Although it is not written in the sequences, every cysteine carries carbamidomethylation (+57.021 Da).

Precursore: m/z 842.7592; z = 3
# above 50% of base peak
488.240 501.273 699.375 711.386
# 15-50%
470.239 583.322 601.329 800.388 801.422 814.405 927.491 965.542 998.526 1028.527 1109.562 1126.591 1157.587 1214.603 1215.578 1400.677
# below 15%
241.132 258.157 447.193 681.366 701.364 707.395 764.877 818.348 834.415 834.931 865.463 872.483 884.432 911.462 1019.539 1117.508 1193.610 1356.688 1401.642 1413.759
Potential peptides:
  TRPDLQPGYEGWQALDPTPQEK | almost certain
Calculated mass: 2525.2187 Da
Mass error: +14.7 ppm
Matched intensity: 65%
Species: Homo sapiens
Neutral mass: 2525.256 Da
Order taken from the database: T1-R2, P3-D4, P7-G8, E10-G11, P17-T18, P19-K22
Peak identities: 241.132 is b2-NH3 | 258.157 is b2 | 447.193 is int PGYE | 470.239 is b4 | 501.273 is y4 | 583.322 is b5 | 681.366 is y6-H2O | 699.375 is y6 | 711.386 is b6 | 764.877 is b13(2+) | 800.388 is b14(2+) | 814.405 is y7 | 865.463 is b8 | 927.491 is y8 | 998.526 is y9 | 1028.527 is b9 | 1109.562 is y10-NH3 | 1126.591 is y10 | 1214.603 is b11 | 1400.677 is b12

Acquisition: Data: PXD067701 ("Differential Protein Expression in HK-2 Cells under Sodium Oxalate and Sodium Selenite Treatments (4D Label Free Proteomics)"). Source organism: Homo sapiens. Human proximal tubular HK-2 cells were exposed to sodium oxalate (with sodium selenite also studied) to investigate oxalate-induced injury and ferroptosis by label-free proteomics. These runs hold untreated HK-2 cells and sodium oxalate-treated cells, three replicates each. Sample conditions: strain: HK-2; material: cells. enzyme=trypsin. The measurements used Q Exactive as the mass spectrometer and HCD for fragmentation.